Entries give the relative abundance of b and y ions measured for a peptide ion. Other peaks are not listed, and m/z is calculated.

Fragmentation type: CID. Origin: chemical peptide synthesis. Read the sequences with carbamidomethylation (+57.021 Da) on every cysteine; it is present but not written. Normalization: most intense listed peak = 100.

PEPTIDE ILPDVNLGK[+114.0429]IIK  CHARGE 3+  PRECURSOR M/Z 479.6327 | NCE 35
147.113:1 = y1
227.175:65 = b2
260.197:2 = y2
336.724:1 = y5(2+)
373.281:2 = y3
393.266:1 = y6(2+)
605.861:100 = y10(2+)
615.419:1 = y4
652.366:4 = b6
662.403:10 = y11(2+)
672.440:7 = y5
785.524:1 = y6
899.567:1 = y7
998.636:1 = y8
1064.610:3 = b9

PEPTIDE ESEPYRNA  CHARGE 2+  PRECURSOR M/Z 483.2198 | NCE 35
204.098:6 = y2
217.082:3 = b2
310.661:100 = y5(2+)
346.124:16 = b3
360.199:36 = y3
375.182:6 = y6(2+)
418.698:3 = y7(2+)
438.696:99 = b7(2+)
523.262:9 = y4
606.241:3 = b5
620.315:72 = y5
749.358:9 = y6
762.342:3 = b6
836.390:1 = y7
876.385:3 = b7

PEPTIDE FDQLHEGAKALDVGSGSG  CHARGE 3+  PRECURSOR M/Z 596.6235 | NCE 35
220.093:2 = y3
263.103:2 = b2
307.125:2 = y4
364.146:6 = y5
391.161:2 = b3
445.733:1 = y10(2+)
449.706:1 = b8(2+)
463.215:6 = y6
481.251:1 = y11(2+)
504.245:2 = b4
513.754:6 = b9(2+)
549.272:5 = b10(2+)
578.242:17 = y7
605.814:18 = b11(2+)
641.304:2 = b5
642.813:1 = y14(2+)
663.328:40 = b12(2+)
691.326:4 = y8
699.355:4 = y15(2+)
712.862:47 = b13(2+)
741.373:37 = b14(2+)
762.363:2 = y9
763.384:6 = y16(2+)
770.347:7 = b6
784.889:73 = b15(2+)
813.400:100 = b16(2+)
820.897:5 = y17(2+)
856.916:11 = b17(2+)
898.405:4 = b8

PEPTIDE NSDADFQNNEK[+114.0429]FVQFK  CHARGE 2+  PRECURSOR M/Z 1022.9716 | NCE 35
294.181:12 = y2
317.109:4 = b3
388.146:7 = b4
422.240:57 = y3
503.173:22 = b5
521.308:53 = y4
577.304:3 = y8(2+)
634.325:6 = y9(2+)
650.242:18 = b6
668.377:97 = y5
689.287:8 = b11(2+)
698.354:3 = y10(2+)
771.889:53 = y11(2+)
778.300:21 = b7
812.355:4 = b13(2+)
829.402:18 = y12(2+)
864.921:66 = y13(2+)
876.385:10 = b14(2+)
892.343:18 = b8
910.515:59 = y6
922.434:30 = y14(2+)
949.919:13 = b15(2+)
965.950:50 = y15(2+)
1006.386:26 = b9
1039.557:26 = y7
1135.429:20 = b10
1153.600:52 = y8
1267.643:100 = y9
1377.567:37 = b11
1395.702:51 = y10
1524.635:22 = b12
1542.770:49 = y11
1623.703:49 = b13
1657.797:16 = y12
1728.834:2 = y13
1751.762:22 = b14
1898.830:3 = b15

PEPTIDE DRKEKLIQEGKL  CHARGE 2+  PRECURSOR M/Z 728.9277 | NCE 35
260.197:2 = y2
317.218:4 = y3
385.730:2 = b6(2+)
400.230:3 = b3
442.272:2 = b7(2+)
446.261:2 = y4
506.301:1 = b8(2+)
529.273:4 = b4
570.822:9 = b9(2+)
574.320:4 = y5
599.333:9 = b10(2+)
657.368:9 = b5
663.380:100 = b11(2+)
671.414:50 = y11(2+)
687.404:9 = y6
770.452:6 = b6
800.488:4 = y7
883.536:19 = b7
928.583:5 = y8
1011.595:12 = b8
1057.625:1 = y9
1140.637:12 = b9
1185.720:3 = y10
1197.659:4 = b10

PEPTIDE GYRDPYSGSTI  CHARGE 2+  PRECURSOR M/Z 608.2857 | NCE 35
233.150:14 = y2
320.182:2 = y3
377.203:15 = y4
464.235:19 = y5
492.220:24 = b4
542.738:100 = b10(2+)
589.273:2 = b5
724.351:14 = y7
752.336:35 = b6
839.378:31 = y8
896.390:14 = b8
983.422:30 = b9
995.479:3 = y9
1084.469:7 = b10

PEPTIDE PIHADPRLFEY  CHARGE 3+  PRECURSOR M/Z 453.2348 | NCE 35
182.081:23 = y1
267.637:11 = b5(2+)
311.124:2 = y2
348.203:2 = b3
394.214:2 = b7(2+)
412.719:28 = y6(2+)
419.240:1 = b4
524.290:16 = b9(2+)
534.267:22 = b5
588.812:100 = b10(2+)
824.430:2 = y6

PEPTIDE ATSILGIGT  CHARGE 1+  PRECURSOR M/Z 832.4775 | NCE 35
347.193:4 = y4
373.208:38 = b4
460.277:6 = y5
486.292:100 = b5
713.419:21 = b8

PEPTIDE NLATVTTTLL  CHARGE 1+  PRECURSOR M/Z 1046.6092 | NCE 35
499.287:3 = b5
548.329:3 = y5
600.335:11 = b6
647.397:5 = y6
701.383:8 = b7
748.445:19 = y7
802.430:32 = b8
915.515:100 = b9

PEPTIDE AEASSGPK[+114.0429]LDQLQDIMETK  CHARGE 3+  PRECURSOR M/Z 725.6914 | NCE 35
248.160:4 = y2
272.124:6 = b3
359.156:6 = b4
377.203:5 = y3
432.710:3 = y7(2+)
446.188:2 = b5
478.246:2 = b9(2+)
489.252:3 = y8(2+)
503.210:4 = b6
508.244:9 = y4
535.759:2 = b10(2+)
553.282:3 = y9(2+)
600.262:8 = b7
610.795:2 = y10(2+)
621.328:8 = y5
656.331:11 = b12(2+)
667.337:5 = y11(2+)
736.355:14 = y6
777.873:6 = b14(2+)
788.406:2 = y12(2+)
834.415:6 = b15(2+)
836.932:33 = y13(2+)
842.400:5 = b8
864.413:23 = y7
865.443:52 = y14(2+)
899.936:9 = b16(2+)
908.959:34 = y15(2+)
952.475:14 = y16(2+)
955.484:7 = b9
964.457:2 = b17(2+)
977.497:8 = y8
987.994:100 = y17(2+)
1014.981:5 = b18(2+)
1052.515:2 = y18(2+)
1070.511:3 = b10
1105.556:3 = y9
1198.570:2 = b11
1220.583:2 = y10

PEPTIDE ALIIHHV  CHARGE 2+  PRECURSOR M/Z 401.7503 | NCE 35
118.086:2 = y1
185.128:41 = b2
253.148:12 = y4(2+)
255.145:12 = y2
274.681:3 = b5(2+)
298.213:23 = b3
309.690:70 = y5(2+)
343.211:29 = b6(2+)
366.232:18 = y6(2+)
392.204:54 = y3
411.297:1 = b4
505.288:67 = y4
548.355:3 = b5
618.372:100 = y5
685.414:10 = b6

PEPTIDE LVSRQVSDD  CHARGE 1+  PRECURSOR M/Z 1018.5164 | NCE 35
456.293:3 = b4
584.352:2 = b5
683.420:1 = b6
770.452:3 = b7
806.364:2 = y7
885.479:100 = b8
905.432:1 = y8

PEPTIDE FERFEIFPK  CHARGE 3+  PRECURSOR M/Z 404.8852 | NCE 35
147.113:3 = y1
244.166:12 = y2
252.663:5 = y4(2+)
277.118:12 = b2
290.648:2 = b4(2+)
317.184:2 = y5(2+)
355.169:23 = b5(2+)
390.718:7 = y6(2+)
391.234:23 = y3
411.711:3 = b6(2+)
433.219:3 = b3
468.769:55 = y7(2+)
485.245:4 = b7(2+)
504.318:24 = y4
533.290:100 = y8(2+)
580.288:1 = b4
633.361:2 = y5
709.330:9 = b5
822.414:2 = b6
969.483:3 = b7

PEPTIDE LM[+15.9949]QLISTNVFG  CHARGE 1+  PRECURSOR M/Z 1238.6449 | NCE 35
389.185:2 = b3
502.269:6 = b4
615.353:17 = b5
702.385:5 = b6
737.383:6 = y7
803.433:6 = b7
850.467:4 = y8
917.476:11 = b8
978.525:4 = y9
1016.544:100 = b9
1163.613:49 = b10